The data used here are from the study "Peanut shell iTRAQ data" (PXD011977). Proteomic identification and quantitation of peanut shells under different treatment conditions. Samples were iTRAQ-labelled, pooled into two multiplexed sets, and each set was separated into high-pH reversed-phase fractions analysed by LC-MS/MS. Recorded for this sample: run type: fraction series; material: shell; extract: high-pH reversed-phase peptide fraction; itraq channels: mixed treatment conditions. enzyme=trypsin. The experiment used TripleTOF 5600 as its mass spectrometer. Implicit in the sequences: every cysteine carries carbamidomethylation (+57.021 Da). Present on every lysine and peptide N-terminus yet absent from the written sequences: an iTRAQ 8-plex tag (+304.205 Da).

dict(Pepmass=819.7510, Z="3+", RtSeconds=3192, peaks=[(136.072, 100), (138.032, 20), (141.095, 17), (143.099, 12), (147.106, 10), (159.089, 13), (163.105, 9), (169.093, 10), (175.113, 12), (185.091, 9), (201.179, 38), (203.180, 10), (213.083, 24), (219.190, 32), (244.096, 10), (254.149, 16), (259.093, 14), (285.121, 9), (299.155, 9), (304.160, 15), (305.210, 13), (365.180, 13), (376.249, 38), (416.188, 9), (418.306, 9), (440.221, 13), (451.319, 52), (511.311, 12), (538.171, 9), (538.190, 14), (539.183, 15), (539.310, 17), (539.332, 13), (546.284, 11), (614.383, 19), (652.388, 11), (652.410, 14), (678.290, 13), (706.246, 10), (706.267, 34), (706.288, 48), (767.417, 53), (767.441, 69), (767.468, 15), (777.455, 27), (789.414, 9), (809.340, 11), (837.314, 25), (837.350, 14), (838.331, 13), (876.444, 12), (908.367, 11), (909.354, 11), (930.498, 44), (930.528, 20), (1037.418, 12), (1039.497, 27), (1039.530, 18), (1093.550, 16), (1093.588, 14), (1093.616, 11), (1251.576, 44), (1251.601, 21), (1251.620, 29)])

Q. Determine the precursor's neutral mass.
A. With 1.00728 as the proton mass, (m/z − 1.00728) × 3 = 2456.231 Da.

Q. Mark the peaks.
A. 304.160 is y(2), 305.210 is cleaved tag, 376.249 is b(1), 511.311 is a(2), 539.310 is b(2), 546.284 is y(4), 652.388 is b(3), 767.417 is b(4), 930.498 is b(5), 1039.497 is y(8), 1093.550 is b(6), 1251.576 is y(10)

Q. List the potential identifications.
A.
* AYLDYYLPDYSGWLEER (0.99)

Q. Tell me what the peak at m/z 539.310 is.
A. The ion b(2) gives the peak at m/z 539.310; it corresponds to the first 2 residues (AY), charge 1+.

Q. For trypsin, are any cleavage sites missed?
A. No, none.

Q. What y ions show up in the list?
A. y2, y4, y8 and y10.